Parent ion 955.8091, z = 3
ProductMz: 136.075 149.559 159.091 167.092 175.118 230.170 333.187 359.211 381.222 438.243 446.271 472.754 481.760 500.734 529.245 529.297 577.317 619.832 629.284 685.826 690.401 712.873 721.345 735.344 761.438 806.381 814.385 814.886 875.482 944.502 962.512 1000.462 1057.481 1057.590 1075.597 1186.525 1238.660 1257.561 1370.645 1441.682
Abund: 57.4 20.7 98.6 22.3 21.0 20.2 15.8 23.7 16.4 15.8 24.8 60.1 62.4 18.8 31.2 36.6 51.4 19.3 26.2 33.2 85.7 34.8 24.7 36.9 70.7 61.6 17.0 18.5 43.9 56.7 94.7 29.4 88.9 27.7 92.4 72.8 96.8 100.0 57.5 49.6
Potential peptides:
* [TMT6plex]-EFALANSLYWALAEGH[Carbamidomethyl]AC[Carbamidomethyl]EISAR | probable
Formula: C125[13C]4H194N33[15N]O38S
Precursor error: -2.2 ppm
Matched intensity: 84%
Bond coverage: 19 of 22
Protein: ATP synthase subunit gamma (CTHT_0057740, G0SCM3)
Location: 229-251
Organism: Chaetomium thermophilum
Observed mass: 2864.405 Da
Stretches of unproven order: F2-A3, C18-E19, S21-A22
Annotation: immonium Y (136.075); immonium W (159.091); y1 (175.118); cleaved tag (230.170); y3 (333.187); b1 (359.211); y4 (446.271); y8^2 (500.734); y9^2 (529.245); b3 (577.317); y11^2 (629.284); y12^2 (685.826); b4 (690.401); y13^2 (721.345); y6 (735.344); b5 (761.438); y7 (806.381); y14^2 (814.385); y14^2+i (814.886); b6 (875.482); b7-H2O (944.502); b7 (962.512); y8 (1000.462); y9 (1057.481); b8-H2O (1057.590); b8 (1075.597); y10 (1186.525); b9 (1238.660); y11 (1257.561); y12 (1370.645); y13 (1441.682)

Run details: The sample under study is from Thermochaetoides thermophila. Sample conditions: strain: CGMCC 3.17990; material: mycelium; medium: CCM medium; time: 3 days growth; temperature: 30, 50 and 55 °C mixed in one TMT set; fraction: 9. Digested with trypsin. Note that the data were acquired on Q Exactive Plus with HCD fragmentation.